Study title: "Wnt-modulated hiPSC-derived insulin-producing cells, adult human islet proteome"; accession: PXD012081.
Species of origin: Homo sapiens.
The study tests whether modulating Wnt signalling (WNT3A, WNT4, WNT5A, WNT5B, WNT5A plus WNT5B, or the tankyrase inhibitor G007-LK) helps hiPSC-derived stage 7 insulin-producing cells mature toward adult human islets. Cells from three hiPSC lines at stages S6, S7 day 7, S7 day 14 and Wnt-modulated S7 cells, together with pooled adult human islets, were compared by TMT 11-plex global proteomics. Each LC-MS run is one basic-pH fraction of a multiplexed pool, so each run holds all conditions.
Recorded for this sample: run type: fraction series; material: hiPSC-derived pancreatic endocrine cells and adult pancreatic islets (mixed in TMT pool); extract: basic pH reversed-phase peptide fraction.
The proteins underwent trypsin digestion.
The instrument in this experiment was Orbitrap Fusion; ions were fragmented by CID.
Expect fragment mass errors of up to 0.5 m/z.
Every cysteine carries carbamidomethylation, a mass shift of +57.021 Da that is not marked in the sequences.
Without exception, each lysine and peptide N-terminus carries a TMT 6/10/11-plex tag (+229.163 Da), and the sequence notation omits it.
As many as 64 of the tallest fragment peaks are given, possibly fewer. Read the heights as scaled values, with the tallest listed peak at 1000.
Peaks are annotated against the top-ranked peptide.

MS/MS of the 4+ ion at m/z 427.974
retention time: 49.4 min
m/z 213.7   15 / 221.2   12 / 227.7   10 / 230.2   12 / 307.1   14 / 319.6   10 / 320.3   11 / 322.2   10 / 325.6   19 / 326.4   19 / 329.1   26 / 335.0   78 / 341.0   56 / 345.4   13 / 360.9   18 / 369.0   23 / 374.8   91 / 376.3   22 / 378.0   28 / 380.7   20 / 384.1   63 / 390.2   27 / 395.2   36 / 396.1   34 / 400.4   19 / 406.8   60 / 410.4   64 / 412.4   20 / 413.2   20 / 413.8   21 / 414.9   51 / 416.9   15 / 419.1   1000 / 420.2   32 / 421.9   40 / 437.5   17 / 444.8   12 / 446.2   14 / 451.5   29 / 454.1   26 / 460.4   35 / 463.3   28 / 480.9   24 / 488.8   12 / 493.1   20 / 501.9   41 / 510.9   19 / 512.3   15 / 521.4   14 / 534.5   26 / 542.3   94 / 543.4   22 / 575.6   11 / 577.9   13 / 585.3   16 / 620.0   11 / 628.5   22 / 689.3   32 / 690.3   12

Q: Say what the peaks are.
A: {"395.2": "y3 +YGR", "542.3": "y4 +F", "689.3": "y5 +F", "628.5": "y10^2", "419.1": "y10^3", "460.4": "b6^2", "543.4": "y4 isotope", "690.3": "y5 isotope"}

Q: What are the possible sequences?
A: SHTLNHTFFYGR (0.99)

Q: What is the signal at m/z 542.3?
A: m/z 542.3 is labelled y4, which refers to the last 4 residues (FYGR), charge 1+.